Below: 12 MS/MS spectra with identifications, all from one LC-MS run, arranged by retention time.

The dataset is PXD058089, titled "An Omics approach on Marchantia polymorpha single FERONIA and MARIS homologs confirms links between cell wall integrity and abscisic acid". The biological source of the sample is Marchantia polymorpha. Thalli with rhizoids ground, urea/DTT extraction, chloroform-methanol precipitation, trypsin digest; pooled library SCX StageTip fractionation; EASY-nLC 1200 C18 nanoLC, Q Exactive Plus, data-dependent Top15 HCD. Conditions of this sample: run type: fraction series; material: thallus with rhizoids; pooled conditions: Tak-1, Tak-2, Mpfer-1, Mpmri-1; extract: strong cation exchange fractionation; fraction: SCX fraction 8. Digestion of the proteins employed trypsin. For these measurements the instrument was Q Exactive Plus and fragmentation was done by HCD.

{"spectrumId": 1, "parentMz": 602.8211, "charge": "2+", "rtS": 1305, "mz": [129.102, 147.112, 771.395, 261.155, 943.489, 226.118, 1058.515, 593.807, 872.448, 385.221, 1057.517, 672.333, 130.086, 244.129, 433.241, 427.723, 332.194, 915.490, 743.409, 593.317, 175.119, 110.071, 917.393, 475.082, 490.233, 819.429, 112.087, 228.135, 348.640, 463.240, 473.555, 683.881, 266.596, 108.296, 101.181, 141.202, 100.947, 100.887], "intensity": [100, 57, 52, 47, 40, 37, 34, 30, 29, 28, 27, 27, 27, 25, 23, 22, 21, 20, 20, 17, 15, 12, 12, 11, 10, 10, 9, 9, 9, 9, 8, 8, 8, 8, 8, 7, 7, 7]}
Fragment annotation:
* 147.112 = y1+
* 261.155 = y2+
* 332.194 = y3+
* 433.241 = y4+
* 819.429 = y8+
* 385.221 = b3+
* 672.333 = b6+
* 771.395 = b7+
* 872.448 = b8+
* 943.489 = b9+
* 1057.517 = b10+
* 129.102 = y1-H2O+
* 130.086 = y1-NH3+
* 244.129 = y2-NH3+
* 427.723 = b8-H2O++
* 463.240 = b9-H2O++
* 743.409 = a7+
* 915.490 = a9+
* 593.317 = p-H2O++
* 593.807 = p-NH3++
* 112.087 = immonium R-NH3
* 1058.515 = b10+ 13C
Matches: {"RLDSEAVTANK selected as M+1": "very strong, 99%"}
Monoisotopic mass: 1202.6255 Da | Neutral mass: 1203.628 Da (M+1 peak)

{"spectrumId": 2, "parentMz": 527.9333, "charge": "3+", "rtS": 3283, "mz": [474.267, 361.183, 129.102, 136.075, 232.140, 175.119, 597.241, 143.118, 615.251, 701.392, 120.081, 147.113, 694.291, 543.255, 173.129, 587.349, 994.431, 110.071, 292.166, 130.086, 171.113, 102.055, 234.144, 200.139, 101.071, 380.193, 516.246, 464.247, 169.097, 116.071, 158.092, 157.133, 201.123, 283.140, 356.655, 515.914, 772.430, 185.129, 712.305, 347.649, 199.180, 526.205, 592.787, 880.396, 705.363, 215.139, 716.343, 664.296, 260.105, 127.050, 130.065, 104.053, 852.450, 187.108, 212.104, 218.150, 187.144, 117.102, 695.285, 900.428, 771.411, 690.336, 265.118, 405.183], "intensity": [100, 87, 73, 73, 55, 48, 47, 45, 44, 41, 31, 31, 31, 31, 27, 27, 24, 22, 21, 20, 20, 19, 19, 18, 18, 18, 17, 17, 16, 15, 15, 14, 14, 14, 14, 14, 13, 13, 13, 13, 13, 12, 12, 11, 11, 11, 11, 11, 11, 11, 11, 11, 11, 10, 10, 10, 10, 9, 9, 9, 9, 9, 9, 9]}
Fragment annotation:
* 175.119 = y1+
* 232.140 = y2+
* 361.183 = y3+
* 474.267 = y4+
* 587.349 = y5+
* 701.392 = y6+
* 772.430 = y7+
* 615.251 = b5+
* 712.305 = b6+
* 356.655 = b6++
* 405.183 = b7++
* 880.396 = b8+
* 994.431 = b9+
* 158.092 = y1-NH3+
* 852.450 = y8-NH3+
* 526.205 = b4-H2O+
* 597.241 = b5-H2O+
* 694.291 = b6-H2O+
* 347.649 = b6-H2O++
* 102.055 = a1+
* 265.118 = a2+
* 169.097 = int(AP)
* 283.140 = int(PAN)
* 380.193 = int(PPAN)
* 110.071 = immonium H
* 136.075 = immonium Y
Matches: {"EYNHAPPANLLEGR selected as M+1": "very strong, 99%"}
Monoisotopic mass: 1579.7743 Da | Neutral mass: 1580.778 Da (M+1 peak)

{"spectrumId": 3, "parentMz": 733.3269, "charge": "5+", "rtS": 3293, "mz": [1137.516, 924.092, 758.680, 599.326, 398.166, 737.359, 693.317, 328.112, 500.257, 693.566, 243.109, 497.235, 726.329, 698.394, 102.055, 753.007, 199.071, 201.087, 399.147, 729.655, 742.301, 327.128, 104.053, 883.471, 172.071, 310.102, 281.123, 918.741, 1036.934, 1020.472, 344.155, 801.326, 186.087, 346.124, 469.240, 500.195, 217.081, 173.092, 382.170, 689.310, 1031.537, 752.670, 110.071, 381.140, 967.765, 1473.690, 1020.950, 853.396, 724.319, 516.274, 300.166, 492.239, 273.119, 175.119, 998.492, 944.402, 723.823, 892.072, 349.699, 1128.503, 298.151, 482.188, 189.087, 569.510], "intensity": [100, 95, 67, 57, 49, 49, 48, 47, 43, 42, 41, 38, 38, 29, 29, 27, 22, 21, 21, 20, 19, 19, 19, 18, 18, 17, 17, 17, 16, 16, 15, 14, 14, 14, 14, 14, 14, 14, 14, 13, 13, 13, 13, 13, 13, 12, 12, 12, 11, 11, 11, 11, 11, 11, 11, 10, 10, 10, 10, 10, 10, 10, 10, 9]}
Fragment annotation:
* 175.119 = y1+
* 500.257 = y4+
* 599.326 = y5+
* 300.166 = y5++
* 698.394 = y6+
* 349.699 = y6++
* 883.471 = y8+
* 998.492 = y9+
* 1473.690 = y14+
* 737.359 = y14++
* 1020.472 = y19++
* 726.329 = y20+++
* 1137.516 = y21++
* 758.680 = y21+++
* 853.396 = y24+++
* 924.092 = y26+++
* 967.765 = y27+++
* 217.081 = b2+
* 346.124 = b3+
* 1128.503 = y21-H2O++
* 199.071 = b2-H2O+
* 328.112 = b3-H2O+
* 399.147 = b4-H2O+
* 500.195 = b5-H2O+
* 742.301 = b8-H2O+
* 102.055 = a1+
* 189.087 = a2+
* 172.071 = int(GN)
* 173.092 = int(AT)
* 186.087 = int(NA)
* 201.087 = int(EA)
* 243.109 = int(GNA)
* 273.119 = int(TGN)
* 327.128 = int(PDN)
* 344.155 = int(ATGN)
* 398.166 = int(PDNA)
* 497.235 = int(PDNAV)
* 104.053 = immonium M
* 110.071 = immonium H
Matches: {"ESEATGNAMPDNAVPHGEENHPSSGFDGQVVSHTR selected as M+2": "strong, 85%"}
Monoisotopic mass: 3659.5931 Da | Neutral mass: 3661.598 Da (M+2 peak)

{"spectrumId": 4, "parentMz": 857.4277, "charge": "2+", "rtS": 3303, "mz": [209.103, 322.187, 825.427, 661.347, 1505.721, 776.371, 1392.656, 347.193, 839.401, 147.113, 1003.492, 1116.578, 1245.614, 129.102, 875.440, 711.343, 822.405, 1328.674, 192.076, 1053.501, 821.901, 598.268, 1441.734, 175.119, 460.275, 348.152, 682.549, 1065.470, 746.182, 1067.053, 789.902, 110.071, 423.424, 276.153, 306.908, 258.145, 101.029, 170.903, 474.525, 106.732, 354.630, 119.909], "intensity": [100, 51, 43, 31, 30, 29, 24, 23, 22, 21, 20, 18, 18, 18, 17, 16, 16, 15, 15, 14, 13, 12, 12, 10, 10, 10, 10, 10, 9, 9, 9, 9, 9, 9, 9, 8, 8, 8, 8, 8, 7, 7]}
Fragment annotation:
* 147.113 = y1+
* 276.153 = y2+
* 347.193 = y3+
* 460.275 = y4+
* 661.347 = y7+
* 776.371 = y8+
* 875.440 = y9+
* 1003.492 = y10+
* 1116.578 = y11+
* 1245.614 = y12+
* 1392.656 = y13+
* 1505.721 = y14+
* 821.901 = y15++
* 209.103 = b2+
* 322.187 = b3+
* 598.268 = b5+
* 711.343 = b6+
* 839.401 = b7+
* 1053.501 = b9+
* 129.102 = y1-H2O+
* 258.145 = y2-H2O+
* 1441.734 = y14-CH4SO+
* 789.902 = y15-CH4SO++
* 825.427 = p-CH4SO++
* 110.071 = immonium H
* 822.405 = y15++ 13C
Matches: {"AHLM[Oxidation]EIQVN[Deamidated]GGSIAEK": "very strong, 99%"}
Monoisotopic mass: 1712.8403 Da | Neutral mass: 1712.841 Da

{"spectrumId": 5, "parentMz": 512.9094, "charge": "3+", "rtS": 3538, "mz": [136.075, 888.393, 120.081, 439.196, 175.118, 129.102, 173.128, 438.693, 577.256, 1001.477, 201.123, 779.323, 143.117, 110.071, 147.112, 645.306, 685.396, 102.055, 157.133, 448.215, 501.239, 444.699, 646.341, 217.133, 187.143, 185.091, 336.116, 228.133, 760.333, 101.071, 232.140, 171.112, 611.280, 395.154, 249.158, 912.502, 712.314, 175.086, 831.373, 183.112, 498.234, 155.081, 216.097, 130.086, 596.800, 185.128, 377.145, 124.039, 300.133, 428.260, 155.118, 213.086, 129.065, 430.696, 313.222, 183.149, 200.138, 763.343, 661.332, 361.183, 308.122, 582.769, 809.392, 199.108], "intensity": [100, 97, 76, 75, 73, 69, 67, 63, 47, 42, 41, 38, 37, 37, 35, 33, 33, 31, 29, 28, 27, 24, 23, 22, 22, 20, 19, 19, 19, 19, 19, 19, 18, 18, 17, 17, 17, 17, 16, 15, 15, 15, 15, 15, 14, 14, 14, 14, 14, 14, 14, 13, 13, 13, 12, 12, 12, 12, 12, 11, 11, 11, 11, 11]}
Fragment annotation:
* 175.118 = y1+
* 232.140 = y2+
* 361.183 = y3+
* 498.234 = y4+
* 645.306 = y5+
* 760.333 = y6+
* 831.373 = y7+
* 888.393 = y8+
* 444.699 = y8++
* 1001.477 = y9+
* 501.239 = y9++
* 582.769 = y10++
* 611.280 = y11++
* 712.314 = y13++
* 201.123 = b2+
* 183.112 = b2-H2O+
* 173.128 = a2+
* 101.071 = int(GA-CO)
* 129.065 = int(GA)
* 143.117 = int(LG-CO)
* 171.112 = int(LG)
* 336.116 = int(N[Deamidated]GY)
* 102.055 = immonium E
* 110.071 = immonium H
* 120.081 = immonium F
* 136.075 = immonium Y
Matches: {"ISN[Deamidated]GYLGADFHEGR": "strong, 90%"}
Monoisotopic mass: 1535.7005 Da | Neutral mass: 1535.706 Da

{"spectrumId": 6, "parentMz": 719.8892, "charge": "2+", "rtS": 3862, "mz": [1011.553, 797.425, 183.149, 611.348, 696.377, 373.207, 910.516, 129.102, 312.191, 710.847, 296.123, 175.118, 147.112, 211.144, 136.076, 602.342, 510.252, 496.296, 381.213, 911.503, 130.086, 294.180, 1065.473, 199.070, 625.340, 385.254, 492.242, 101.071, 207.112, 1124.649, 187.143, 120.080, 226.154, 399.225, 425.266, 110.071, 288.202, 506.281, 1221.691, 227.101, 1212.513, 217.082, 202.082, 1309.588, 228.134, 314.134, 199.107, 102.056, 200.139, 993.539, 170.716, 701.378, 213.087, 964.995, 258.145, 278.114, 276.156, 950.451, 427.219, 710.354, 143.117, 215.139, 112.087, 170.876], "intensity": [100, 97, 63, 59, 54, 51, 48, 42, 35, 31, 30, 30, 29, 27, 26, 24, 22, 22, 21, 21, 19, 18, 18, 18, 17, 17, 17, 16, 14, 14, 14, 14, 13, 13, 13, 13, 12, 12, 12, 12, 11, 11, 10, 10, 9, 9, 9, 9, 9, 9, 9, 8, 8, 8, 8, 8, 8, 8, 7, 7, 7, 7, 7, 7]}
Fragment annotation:
* 175.118 = y1+
* 288.202 = y2+
* 425.266 = y3+
* 496.296 = y4+
* 625.340 = y5+
* 696.377 = y6+
* 797.425 = y7+
* 910.516 = y8+
* 1011.553 = y9+
* 506.281 = y9++
* 1124.649 = y10+
* 1221.691 = y11+
* 611.348 = y11++
* 217.082 = b2+
* 314.134 = b3+
* 427.219 = b4+
* 993.539 = y9-H2O+
* 602.342 = y11-H2O++
* 199.070 = b2-H2O+
* 296.123 = b3-H2O+
* 510.252 = b5-H2O+
* 102.056 = a1+
* 399.225 = a4+
* 183.149 = int(PI-CO)
* 187.143 = int(IT-CO)
* 211.144 = int(PI)
* 215.139 = int(IT)
* 294.180 = int(PIT-H2O)
* 312.191 = int(PIT)
* 110.071 = immonium H
* 112.087 = immonium R-NH3
Matches: {"ESPITLTAEAHIR selected as M+1": "very strong, 99%"}
Monoisotopic mass: 1436.7623 Da | Neutral mass: 1437.764 Da (M+1 peak)

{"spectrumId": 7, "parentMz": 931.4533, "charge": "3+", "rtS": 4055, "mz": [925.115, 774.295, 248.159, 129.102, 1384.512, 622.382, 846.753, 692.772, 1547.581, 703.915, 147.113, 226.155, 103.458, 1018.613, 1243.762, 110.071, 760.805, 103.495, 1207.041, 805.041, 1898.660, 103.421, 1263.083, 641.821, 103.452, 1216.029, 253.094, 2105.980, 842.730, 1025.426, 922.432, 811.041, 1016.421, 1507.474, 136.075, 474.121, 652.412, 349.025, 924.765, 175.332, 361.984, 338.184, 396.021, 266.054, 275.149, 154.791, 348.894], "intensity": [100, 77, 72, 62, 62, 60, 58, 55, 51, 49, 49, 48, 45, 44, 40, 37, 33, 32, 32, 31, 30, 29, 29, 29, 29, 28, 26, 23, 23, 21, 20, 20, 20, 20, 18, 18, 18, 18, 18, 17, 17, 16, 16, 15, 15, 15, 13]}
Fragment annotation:
* 147.113 = y1+
* 248.159 = y2+
* 1018.613 = y10+
* 1243.762 = y12+
* 622.382 = y12++
* 703.915 = y13++
* 846.753 = y23+++
* 253.094 = b2+
* 1025.426 = b9+
* 1384.512 = b12+
* 692.772 = b12++
* 1547.581 = b13+
* 774.295 = b13++
* 129.102 = y1-H2O+
* 1207.041 = b22-NH3++
* 1263.083 = b23-H2O++
* 925.115 = p-NH3+++
* 226.155 = int(PK)
* 110.071 = immonium H
* 136.075 = immonium Y
Matches: {"HDTGRVDEDEDDYPKGTVVSLTLTK selected as M+2": "strong, 90%"}
Monoisotopic mass: 2789.3355 Da | Neutral mass: 2791.338 Da (M+2 peak)

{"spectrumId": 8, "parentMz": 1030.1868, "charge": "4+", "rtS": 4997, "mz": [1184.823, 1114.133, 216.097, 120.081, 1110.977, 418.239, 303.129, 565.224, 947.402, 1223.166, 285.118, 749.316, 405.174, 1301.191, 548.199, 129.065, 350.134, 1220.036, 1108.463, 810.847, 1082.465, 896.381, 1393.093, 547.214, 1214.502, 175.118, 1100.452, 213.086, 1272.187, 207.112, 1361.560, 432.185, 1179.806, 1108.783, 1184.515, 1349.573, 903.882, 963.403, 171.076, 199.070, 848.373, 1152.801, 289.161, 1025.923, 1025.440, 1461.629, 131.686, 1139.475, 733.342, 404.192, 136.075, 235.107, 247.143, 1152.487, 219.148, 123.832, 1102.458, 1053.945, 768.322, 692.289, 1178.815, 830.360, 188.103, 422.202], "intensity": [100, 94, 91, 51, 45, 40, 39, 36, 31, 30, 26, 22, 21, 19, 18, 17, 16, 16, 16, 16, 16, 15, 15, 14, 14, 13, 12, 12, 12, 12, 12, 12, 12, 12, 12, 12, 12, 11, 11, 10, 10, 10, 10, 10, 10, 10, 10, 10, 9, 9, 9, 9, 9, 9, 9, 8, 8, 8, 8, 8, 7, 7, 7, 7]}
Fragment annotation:
* 175.118 = y1+
* 418.239 = y4+
* 733.342 = y7+
* 848.373 = y8+
* 963.403 = y9+
* 1100.452 = y10+
* 1214.502 = y11+
* 1361.560 = y12+
* 810.847 = y15++
* 903.882 = y16++
* 947.402 = y17++
* 1025.440 = y19++
* 1053.945 = y20++
* 1082.465 = y21++
* 1110.977 = y22++
* 1184.515 = y23++
* 1220.036 = y24++
* 1349.573 = y27++
* 1393.093 = y28++
* 1461.629 = y29++
* 1114.133 = y33+++
* 1152.487 = y34+++
* 1184.823 = y35+++
* 1223.166 = y36+++
* 1272.187 = y37+++
* 1301.191 = y38+++
* 216.097 = b2+
* 303.129 = b3+
* 565.224 = b5+
* 830.360 = y8-H2O+
* 1102.458 = y22-NH3++
* 199.070 = b2-NH3+
* 285.118 = b3-H2O+
* 432.185 = b4-H2O+
* 547.214 = b5-H2O+
* 548.199 = b5-NH3+
* 1025.923 = b21-NH3++
* 188.103 = a2+
* 207.112 = int(SF-CO)
* 213.086 = int(DP)
* 235.107 = int(SF)
* 350.134 = int(SFD)
* 120.081 = immonium F
Matches: {"TNSFDPDPSSFHSGSDAFGGGGVSWSTAFNHDDEADSGVR selected as M+1": "very strong, 99%"}
Monoisotopic mass: 4115.7066 Da | Neutral mass: 4116.718 Da (M+1 peak)

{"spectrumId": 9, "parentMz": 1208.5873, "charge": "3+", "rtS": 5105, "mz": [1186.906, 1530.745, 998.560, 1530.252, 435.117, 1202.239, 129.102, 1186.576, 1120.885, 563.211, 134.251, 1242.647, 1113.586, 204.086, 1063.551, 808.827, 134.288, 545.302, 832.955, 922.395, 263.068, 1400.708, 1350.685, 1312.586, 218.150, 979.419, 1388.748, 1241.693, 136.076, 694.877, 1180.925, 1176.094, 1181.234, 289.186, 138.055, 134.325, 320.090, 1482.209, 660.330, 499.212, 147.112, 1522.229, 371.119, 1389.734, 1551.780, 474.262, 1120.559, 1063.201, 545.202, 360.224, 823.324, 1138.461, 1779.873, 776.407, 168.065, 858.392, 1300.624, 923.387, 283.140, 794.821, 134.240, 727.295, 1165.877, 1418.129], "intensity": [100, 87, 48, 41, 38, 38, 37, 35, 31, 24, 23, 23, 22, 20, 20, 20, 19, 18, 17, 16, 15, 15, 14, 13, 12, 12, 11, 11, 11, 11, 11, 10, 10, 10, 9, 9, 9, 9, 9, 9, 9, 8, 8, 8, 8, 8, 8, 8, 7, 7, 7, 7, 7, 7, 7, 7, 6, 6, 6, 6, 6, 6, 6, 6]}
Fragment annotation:
* 147.112 = y1+
* 218.150 = y2+
* 289.186 = y3+
* 360.224 = y4+
* 474.262 = y5+
* 545.302 = y6+
* 660.330 = y7+
* 998.560 = y10+
* 1113.586 = y11+
* 1241.693 = y12+
* 1388.748 = y13+
* 694.877 = y13++
* 776.407 = y14++
* 832.955 = y15++
* 1242.647 = y22++
* 1350.685 = y24++
* 1530.252 = y27++
* 1120.559 = y30+++
* 263.068 = b2+
* 320.090 = b3+
* 435.117 = b4+
* 563.211 = b5+
* 823.324 = b7+
* 922.395 = b8+
* 1138.461 = b10+
* 727.295 = b13++
* 808.827 = b14++
* 979.419 = b17++
* 1312.586 = b22++
* 129.102 = y1-H2O+
* 371.119 = b4-CH4SO+
* 499.212 = b5-CH4SO+
* 545.202 = b5-H2O+
* 858.392 = b8-CH4SO+
* 1186.576 = p-CH4SO+++
* 1202.239 = p-NH3+++
* 136.076 = immonium Y
* 1120.885 = y30+++ 13C
* 1186.906 = p-CH4SO+++ 13C
* 1530.745 = y27++ 13C
Matches: {"M[Oxidation]DGDKPYVTDNSNYIIDLYFKDPIKDANAAAK selected as M+2": "very strong, 99%"}
Monoisotopic mass: 3620.7345 Da | Neutral mass: 3622.740 Da (M+2 peak)

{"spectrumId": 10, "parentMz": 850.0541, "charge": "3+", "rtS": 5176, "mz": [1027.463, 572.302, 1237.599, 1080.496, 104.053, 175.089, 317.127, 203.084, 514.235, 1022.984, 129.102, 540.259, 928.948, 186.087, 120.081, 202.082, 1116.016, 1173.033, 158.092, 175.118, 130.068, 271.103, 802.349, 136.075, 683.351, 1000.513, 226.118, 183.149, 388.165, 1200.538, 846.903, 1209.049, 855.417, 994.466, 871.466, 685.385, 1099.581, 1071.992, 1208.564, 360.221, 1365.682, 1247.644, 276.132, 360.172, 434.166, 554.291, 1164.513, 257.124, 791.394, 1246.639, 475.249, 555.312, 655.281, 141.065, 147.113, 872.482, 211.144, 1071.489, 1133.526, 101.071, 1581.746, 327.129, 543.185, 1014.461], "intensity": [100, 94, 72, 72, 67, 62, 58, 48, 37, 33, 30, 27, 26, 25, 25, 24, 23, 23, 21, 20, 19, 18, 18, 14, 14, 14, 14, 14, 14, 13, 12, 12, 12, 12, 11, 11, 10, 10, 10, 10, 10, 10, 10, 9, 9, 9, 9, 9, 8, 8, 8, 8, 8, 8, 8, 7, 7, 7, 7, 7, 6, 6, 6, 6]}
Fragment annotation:
* 175.118 = y1+
* 540.259 = y4+
* 655.281 = y5+
* 802.349 = y6+
* 1027.463 = y8+
* 514.235 = y8++
* 1237.599 = y10+
* 1365.682 = y11+
* 683.351 = y11++
* 1581.746 = y13+
* 791.394 = y13++
* 855.417 = y14++
* 928.948 = y15++
* 994.466 = y16++
* 1022.984 = y17++
* 1080.496 = y18++
* 1116.016 = y19++
* 1173.033 = y20++
* 1208.564 = y21++
* 203.084 = b2+
* 317.127 = b3+
* 388.165 = b4+
* 158.092 = y1-NH3+
* 846.903 = y14-NH3++
* 1014.461 = y17-NH3++
* 1071.489 = y18-H2O++
* 1071.992 = y18-NH3++
* 1164.513 = y20-NH3++
* 543.185 = b6-NH3+
* 175.089 = a2+
* 183.149 = int(PI-CO)
* 186.087 = int(AN)
* 211.144 = int(PI)
* 226.118 = int(PQ)
* 257.124 = int(ANA)
* 276.132 = int(FQ)
* 101.071 = immonium Q
* 104.053 = immonium M
* 120.081 = immonium F
Matches: {"MANAN[Deamidated]GMFQTDKPIPQFDFSMR selected as M+1": "strong, 90%"}
Monoisotopic mass: 2546.1392 Da | Neutral mass: 2547.140 Da (M+1 peak)

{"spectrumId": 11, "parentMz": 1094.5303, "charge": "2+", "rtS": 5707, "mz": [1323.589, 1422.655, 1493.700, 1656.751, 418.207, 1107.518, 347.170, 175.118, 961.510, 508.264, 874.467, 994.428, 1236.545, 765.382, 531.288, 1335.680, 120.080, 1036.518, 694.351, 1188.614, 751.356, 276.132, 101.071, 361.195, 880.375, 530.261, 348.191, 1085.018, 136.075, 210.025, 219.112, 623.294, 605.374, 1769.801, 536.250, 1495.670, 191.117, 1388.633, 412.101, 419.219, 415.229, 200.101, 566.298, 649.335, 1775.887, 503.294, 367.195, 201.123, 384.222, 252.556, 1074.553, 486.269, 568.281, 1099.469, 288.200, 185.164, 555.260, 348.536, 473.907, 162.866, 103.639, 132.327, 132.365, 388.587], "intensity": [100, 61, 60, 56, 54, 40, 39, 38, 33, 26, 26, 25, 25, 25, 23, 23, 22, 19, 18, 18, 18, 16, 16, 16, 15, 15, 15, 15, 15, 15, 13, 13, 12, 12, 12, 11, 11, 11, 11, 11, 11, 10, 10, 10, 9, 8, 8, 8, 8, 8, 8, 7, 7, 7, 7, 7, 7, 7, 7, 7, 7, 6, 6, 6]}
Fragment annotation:
* 175.118 = y1+
* 361.195 = y2+
* 508.264 = y3+
* 623.294 = y4+
* 751.356 = y5+
* 880.375 = y6+
* 994.428 = y7+
* 1107.518 = y8+
* 1236.545 = y9+
* 1323.589 = y10+
* 1422.655 = y11+
* 1493.700 = y12+
* 1656.751 = y13+
* 219.112 = b2+
* 347.170 = b3+
* 418.207 = b4+
* 531.288 = b5+
* 694.351 = b6+
* 765.382 = b7+
* 191.117 = a2+
* 503.294 = a5+
* 1085.018 = p-H2O++
* 200.101 = int(QA)
* 276.132 = int(FQ)
* 348.191 = int(ALY)
* 101.071 = immonium Q
* 120.080 = immonium F
* 136.075 = immonium Y
Matches: {"AFQALYAVSELNEQDFWR selected as M+1": "very strong, 99%"}
Monoisotopic mass: 2186.0433 Da | Neutral mass: 2187.046 Da (M+1 peak)

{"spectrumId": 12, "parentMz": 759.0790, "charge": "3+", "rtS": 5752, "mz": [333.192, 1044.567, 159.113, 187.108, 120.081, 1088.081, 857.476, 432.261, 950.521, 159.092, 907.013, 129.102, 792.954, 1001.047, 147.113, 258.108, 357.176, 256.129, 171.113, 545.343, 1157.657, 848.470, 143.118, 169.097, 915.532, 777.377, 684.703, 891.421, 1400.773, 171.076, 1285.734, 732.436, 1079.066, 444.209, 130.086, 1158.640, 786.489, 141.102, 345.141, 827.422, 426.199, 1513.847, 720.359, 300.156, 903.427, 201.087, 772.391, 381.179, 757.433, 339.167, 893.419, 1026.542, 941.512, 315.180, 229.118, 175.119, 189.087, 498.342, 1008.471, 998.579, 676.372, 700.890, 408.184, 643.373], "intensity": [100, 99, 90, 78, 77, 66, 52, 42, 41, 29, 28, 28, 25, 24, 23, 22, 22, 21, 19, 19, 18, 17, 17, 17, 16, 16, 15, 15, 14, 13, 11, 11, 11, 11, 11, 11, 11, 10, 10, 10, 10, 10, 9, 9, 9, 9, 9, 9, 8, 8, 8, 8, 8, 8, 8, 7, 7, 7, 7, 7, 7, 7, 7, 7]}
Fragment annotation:
* 147.113 = y1+
* 333.192 = y2+
* 432.261 = y3+
* 545.343 = y4+
* 786.489 = y6+
* 915.532 = y7+
* 1044.567 = y8+
* 1157.657 = y9+
* 1285.734 = y10+
* 643.373 = y10++
* 1400.773 = y11+
* 700.890 = y11++
* 1513.847 = y12+
* 757.433 = y12++
* 792.954 = y13++
* 857.476 = y14++
* 907.013 = y15++
* 950.521 = y16++
* 1001.047 = y17++
* 1088.081 = y19++
* 187.108 = b2+
* 129.102 = y1-H2O+
* 130.086 = y1-NH3+
* 315.180 = y2-H2O+
* 848.470 = y14-H2O++
* 941.512 = y16-H2O++
* 1079.066 = y19-H2O++
* 169.097 = b2-H2O+
* 256.129 = b3-H2O+
* 357.176 = b4-H2O+
* 444.209 = b5-H2O+
* 159.113 = a2+
* 171.076 = int(ST-H2O)
* 189.087 = int(ST)
* 201.087 = int(EA)
* 229.118 = int(VE)
* 258.108 = int(EQ)
* 300.156 = int(VEA)
* 159.092 = immonium W
Matches: {"VSSTSVEALDKLEEQLLVWK selected as M+1": "very strong, 99%"}
Monoisotopic mass: 2273.2155 Da | Neutral mass: 2274.215 Da (M+1 peak)